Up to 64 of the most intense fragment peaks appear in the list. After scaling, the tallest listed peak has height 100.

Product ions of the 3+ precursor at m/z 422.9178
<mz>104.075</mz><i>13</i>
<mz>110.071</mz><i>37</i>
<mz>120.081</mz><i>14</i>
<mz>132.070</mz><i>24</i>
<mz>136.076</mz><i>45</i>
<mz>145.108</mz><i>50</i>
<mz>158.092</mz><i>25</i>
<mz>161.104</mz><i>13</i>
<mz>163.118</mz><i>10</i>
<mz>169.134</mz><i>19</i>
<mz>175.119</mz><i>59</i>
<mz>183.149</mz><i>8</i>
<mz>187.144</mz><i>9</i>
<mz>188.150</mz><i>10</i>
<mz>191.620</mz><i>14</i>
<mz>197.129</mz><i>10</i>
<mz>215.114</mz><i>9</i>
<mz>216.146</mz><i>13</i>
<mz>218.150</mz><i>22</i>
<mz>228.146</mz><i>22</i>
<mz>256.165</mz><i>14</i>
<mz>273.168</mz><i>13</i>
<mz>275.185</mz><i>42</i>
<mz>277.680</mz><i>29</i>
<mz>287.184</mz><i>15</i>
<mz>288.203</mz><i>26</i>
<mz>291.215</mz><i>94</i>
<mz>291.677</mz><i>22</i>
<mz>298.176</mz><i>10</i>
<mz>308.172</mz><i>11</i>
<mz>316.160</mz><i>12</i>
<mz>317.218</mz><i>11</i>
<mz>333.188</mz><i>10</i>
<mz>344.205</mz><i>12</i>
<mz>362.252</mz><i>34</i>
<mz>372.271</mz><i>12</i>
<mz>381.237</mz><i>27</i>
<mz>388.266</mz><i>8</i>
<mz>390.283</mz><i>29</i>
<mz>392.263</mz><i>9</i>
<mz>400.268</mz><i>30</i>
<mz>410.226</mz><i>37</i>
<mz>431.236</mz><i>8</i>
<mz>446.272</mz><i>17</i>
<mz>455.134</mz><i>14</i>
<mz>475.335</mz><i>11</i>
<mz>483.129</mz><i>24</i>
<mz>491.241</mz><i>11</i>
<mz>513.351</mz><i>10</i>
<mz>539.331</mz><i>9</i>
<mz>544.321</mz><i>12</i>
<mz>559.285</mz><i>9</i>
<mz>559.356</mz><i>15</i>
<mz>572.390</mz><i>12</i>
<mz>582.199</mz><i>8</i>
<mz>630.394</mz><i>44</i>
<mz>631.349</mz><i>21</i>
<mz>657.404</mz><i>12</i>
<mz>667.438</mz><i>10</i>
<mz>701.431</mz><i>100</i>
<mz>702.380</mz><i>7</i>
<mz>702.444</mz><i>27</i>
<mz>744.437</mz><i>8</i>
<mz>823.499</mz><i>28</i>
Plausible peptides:
  [iTRAQ4plex]-QHLLSLQQR (prob. 99%)
Molecular formula: C52[13C]3H95N18[15N]O15; Calculated mass: 1265.7326 Da; Precursor mass error: -0.8 ppm; Explained intensity: 20%; Bonds covered: 7 of 8; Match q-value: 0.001; Protein match: YLP motif-containing protein 1 (Ylpm1, Q9R0I7); Protein positions: 251-259; Measured neutral mass: 1265.732 Da; Stretches of unproven order: none
Labelled peaks: 175.119: y1 | 145.108: whole tag | 110.071: imm(H) | 410.226: b2 | 158.092: y1-NH3 | 631.349: y5 | 273.168: b1 | 544.321: y4 | 431.236: y3 | 744.437: y6

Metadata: The sample material stems from Mus musculus. Recorded for this sample: material: sperm; itraq mix: Cmtm4 knockout and wild type. The digestion used trypsin. Spectrometer: Q Exactive.